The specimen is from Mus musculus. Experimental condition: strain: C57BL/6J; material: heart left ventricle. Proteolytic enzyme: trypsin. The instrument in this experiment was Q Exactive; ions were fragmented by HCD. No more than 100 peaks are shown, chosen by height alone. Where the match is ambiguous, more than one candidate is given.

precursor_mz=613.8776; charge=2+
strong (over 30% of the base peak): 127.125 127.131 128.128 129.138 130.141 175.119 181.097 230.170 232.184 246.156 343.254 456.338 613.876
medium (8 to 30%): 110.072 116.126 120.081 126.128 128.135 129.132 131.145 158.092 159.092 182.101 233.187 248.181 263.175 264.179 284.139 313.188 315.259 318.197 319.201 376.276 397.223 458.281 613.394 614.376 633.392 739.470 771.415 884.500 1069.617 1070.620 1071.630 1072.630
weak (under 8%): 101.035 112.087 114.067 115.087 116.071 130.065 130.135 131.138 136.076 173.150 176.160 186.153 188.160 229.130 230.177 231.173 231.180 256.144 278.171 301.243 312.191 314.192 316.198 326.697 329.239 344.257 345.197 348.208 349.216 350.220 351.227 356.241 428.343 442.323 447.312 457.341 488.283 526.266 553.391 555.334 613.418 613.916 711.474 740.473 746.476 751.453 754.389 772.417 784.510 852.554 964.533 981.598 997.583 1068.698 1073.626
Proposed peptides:
* (+229.16)-LLPWLEAR, 99%
Formula: C56[13C]4H96N13[15N]O13; Bond coverage: 7 of 7; Precursor neutral mass: 1225.741 Da
Fragment annotation:
112.087  imm(R-NH3)
126.128  reporter
127.125  reporter
127.131  reporter
128.128  reporter
128.135  reporter
129.132  reporter
129.138  reporter
130.135  reporter
130.141  reporter
131.138  reporter
131.145  reporter
158.092  y1-NH3
159.092  imm(W)
175.119  y1
229.130  y2-NH3
230.170  cleaved tag
231.173  cleaved tag iso1
246.156  y2
315.259  a1
343.254  b1
344.257  b1 iso1
397.223  int. LPW
428.343  a2
456.338  b2
457.341  b2 iso1
488.283  y4
526.266  int. PWLE
553.391  b3
613.876  precursor++
614.376  precursor++ iso1
711.474  a4
739.470  b4
740.473  b4 iso1
754.389  y6-NH3
771.415  y6
772.417  y6 iso1
852.554  b5
884.500  y7
981.598  b6